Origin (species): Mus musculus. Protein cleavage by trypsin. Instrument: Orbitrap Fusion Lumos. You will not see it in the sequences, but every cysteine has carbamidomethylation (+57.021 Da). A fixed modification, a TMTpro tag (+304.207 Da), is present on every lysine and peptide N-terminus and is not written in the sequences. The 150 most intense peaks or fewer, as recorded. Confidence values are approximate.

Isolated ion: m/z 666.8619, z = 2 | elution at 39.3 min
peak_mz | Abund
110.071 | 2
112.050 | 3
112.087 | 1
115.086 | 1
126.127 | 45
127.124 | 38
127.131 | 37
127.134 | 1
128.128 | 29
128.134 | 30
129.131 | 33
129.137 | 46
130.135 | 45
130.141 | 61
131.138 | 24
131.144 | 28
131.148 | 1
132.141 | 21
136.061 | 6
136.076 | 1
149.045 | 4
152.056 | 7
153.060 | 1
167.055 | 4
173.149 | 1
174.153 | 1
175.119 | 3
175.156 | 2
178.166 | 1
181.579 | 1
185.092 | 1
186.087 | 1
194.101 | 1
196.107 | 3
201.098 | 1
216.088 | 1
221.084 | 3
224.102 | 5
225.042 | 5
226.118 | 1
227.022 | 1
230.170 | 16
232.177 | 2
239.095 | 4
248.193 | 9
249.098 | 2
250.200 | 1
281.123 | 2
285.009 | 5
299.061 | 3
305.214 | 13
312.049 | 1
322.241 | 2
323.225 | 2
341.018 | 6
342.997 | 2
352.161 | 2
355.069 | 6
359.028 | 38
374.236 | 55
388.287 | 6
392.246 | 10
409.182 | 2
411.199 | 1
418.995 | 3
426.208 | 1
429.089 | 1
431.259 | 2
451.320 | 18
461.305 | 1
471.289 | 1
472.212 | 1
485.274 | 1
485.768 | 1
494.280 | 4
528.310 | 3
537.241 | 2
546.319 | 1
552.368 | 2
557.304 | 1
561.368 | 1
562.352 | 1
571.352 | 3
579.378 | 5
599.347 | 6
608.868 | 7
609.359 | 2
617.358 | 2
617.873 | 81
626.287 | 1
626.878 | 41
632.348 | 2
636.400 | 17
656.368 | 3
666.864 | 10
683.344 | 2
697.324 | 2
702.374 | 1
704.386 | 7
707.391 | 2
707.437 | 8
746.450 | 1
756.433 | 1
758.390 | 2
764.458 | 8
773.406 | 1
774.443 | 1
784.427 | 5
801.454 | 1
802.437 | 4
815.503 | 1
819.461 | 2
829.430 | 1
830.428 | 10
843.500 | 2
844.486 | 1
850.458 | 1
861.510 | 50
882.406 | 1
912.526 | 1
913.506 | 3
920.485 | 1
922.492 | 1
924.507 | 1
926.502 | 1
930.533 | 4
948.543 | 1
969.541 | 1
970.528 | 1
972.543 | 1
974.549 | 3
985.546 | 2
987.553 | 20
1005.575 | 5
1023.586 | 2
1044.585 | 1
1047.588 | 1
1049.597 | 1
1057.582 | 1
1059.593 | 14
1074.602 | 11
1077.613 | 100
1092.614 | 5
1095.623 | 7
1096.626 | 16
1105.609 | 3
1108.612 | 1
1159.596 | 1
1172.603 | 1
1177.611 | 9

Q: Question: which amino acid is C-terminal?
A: Lysine, symbol K.

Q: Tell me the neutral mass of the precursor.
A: 1331.709 Da, which is the difference m/z − 1.00728 multiplied by 2.

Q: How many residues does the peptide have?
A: It contains 7 residues.

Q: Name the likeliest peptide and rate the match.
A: S(ph)PGAGQK [99%]

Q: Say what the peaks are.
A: tag reporter 126.127, tag reporter 127.124, tag reporter 127.131, tag reporter 127.134, tag reporter 128.128, tag reporter 128.134, tag reporter 129.131, tag reporter 129.137, tag reporter 130.135, tag reporter 130.141, tag reporter 131.138, tag reporter 131.144, tag reporter 131.148, tag reporter 132.141, internal-GAG 186.087, internal-PGA 226.118, tag ion 305.214, internal-PGAGQ 411.199, y6²⁺ 431.259, y1 451.320, b2-H3PO4 471.289, b1 472.212, b3-H3PO4 528.310, y2-H2O 561.368, y2-NH3 562.352, y2 579.378, b4-H3PO4 599.347, p-H3PO4²⁺ 617.873, b3 626.287, y3 636.400, b5-H3PO4 656.368, p²⁺ 666.864, b4 697.324, y4 707.437, y5 764.458, b6-H3PO4 784.427, y6-NH3 844.486, y6 861.510, b6 882.406

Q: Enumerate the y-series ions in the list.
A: y1, y2, y3, y4, y5 and y6.

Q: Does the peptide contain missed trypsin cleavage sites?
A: No missed cleavages.

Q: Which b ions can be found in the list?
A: b1, b3, b4 and b6.

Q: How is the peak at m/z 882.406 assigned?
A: The m/z 882.406 peak is b6, meaning the first 6 residues (SPGAGQ), charge 1+.